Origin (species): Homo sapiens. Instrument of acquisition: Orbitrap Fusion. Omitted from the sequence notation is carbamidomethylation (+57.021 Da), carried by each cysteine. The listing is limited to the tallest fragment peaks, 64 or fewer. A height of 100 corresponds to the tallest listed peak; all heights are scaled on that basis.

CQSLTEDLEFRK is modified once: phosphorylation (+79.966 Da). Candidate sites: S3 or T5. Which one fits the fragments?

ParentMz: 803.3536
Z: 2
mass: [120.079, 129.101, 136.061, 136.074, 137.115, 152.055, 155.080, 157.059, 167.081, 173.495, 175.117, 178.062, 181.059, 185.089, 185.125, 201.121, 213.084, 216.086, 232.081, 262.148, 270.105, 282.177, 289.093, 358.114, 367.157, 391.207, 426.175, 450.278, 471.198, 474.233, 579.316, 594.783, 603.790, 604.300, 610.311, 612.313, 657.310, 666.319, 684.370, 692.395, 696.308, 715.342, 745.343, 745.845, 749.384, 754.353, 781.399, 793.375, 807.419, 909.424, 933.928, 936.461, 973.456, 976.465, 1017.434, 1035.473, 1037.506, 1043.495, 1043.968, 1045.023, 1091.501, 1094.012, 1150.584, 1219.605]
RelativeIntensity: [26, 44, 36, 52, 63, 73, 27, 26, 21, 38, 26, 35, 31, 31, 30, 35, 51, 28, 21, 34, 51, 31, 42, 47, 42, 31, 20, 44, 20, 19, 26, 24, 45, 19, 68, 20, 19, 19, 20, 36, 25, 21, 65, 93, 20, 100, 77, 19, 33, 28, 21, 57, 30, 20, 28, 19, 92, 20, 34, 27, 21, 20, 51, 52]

The modification is placed on S3, which gives CQS[Phospho]LTEDLEFRK. Modification at S3 explains y8+ at 1037.506 and y9+ at 1150.584; modification at T5 does not.

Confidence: 0.99
Annotation: [(120.079, "immonium F"), (129.101, "y1-H2O+"), (289.093, "b2+"), (358.114, "b3-H3PO4+"), (450.278, "y3+"), (471.198, "b4-H3PO4+"), (579.316, "y4+"), (610.311, "y10-H3PO4++"), (692.395, "y5+"), (754.353, "p-H3PO4++"), (807.419, "y6+"), (936.461, "y7+"), (1037.506, "y8+"), (1150.584, "y9+"), (1219.605, "y10-H3PO4+")]